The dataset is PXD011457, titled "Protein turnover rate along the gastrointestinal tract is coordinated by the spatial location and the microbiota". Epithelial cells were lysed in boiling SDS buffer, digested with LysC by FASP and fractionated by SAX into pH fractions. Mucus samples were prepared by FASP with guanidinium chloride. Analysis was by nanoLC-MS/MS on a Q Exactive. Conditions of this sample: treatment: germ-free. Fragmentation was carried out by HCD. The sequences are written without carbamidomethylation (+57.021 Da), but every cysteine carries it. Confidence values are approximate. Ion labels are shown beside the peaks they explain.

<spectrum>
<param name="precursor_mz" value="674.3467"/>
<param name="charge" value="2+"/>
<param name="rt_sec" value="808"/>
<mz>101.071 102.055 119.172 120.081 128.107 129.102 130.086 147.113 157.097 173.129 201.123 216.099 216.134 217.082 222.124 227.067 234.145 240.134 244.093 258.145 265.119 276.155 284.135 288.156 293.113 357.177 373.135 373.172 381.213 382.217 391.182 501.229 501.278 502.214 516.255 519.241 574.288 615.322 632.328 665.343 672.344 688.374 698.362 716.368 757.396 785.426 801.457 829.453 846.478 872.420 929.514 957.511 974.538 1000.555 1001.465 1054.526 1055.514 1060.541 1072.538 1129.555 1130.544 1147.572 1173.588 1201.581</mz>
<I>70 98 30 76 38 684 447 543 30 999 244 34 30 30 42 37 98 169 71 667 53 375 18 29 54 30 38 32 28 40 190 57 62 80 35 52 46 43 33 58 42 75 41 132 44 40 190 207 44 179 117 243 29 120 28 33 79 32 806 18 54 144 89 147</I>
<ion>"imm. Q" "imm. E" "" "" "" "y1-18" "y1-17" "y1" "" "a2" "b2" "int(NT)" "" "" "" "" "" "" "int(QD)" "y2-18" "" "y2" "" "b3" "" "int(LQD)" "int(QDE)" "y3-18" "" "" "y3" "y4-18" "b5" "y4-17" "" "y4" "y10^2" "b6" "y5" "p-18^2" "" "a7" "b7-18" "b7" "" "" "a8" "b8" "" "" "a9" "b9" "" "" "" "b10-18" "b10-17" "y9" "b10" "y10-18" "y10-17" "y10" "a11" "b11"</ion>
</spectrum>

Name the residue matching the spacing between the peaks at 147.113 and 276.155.
Here the gap is 129.042, a match for glutamate (E) with its residue mass of 129.043.

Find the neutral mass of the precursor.
In daltons, 1346.679, from (m/z − 1.00728) × 2.

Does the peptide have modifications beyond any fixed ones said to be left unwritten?
None to report.

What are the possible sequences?
SLSGRNTLQDEK, probability 99%